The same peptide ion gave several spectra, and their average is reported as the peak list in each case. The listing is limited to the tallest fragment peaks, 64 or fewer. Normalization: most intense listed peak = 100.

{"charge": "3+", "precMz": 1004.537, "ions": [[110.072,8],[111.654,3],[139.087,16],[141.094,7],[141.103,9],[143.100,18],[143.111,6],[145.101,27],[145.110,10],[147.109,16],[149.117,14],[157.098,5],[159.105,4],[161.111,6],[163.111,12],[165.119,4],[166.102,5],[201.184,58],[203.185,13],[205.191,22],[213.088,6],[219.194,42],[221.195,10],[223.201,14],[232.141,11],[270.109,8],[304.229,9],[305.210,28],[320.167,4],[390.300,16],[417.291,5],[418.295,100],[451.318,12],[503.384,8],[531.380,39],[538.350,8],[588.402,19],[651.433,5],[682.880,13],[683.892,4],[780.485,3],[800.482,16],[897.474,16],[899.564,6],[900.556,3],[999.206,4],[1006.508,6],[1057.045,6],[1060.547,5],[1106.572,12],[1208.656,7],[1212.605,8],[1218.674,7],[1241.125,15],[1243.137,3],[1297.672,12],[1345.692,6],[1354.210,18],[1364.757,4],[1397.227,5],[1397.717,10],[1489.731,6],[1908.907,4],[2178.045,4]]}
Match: [+304.2054]-LLGPDVGFDSINDRPMAEELSK[+304.2054]
Est. probability: 0.99
Mods: an iTRAQ 8-plex tag on the N-terminus and an iTRAQ 8-plex tag on K22; Chemical formula: C118[13C]14H215N33[15N]2O42S; Theoretical neutral mass: 3010.5895 Da; Cleavages seen: 12 of 21; Protein match: Uronate isomerase (uxaC, P0A8G3); Residues: 311-332; Organism: Escherichia coli; Order not fixed by the main ion series: P4-D5, G7-D9, S10-D13, P15-E18
Interpreted peaks: 157.098 is int. VG | 213.088 is int. PD | 270.109 is int. GPD | 305.210 is tag ion | 390.300 is a1 | 418.295 is b1 | 451.318 is y1 | 503.384 is a2 | 531.380 is b2 | 538.350 is y2 | 588.402 is b3 | 651.433 is y3 | 682.880 is y9²⁺ | 780.485 is y4 | 800.482 is b5 | 897.474 is y13²⁺ | 899.564 is b6 | 900.556 is b6 iso1 | 1057.045 is y16²⁺ | 1106.572 is y17²⁺ | 1208.656 is y8 | 1212.605 is y19²⁺ | 1218.674 is b9 | 1241.125 is y20²⁺ | 1297.672 is y21²⁺ | 1364.757 is y9

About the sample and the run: Species: Escherichia coli. Spectra were acquired by HCD fragmentation.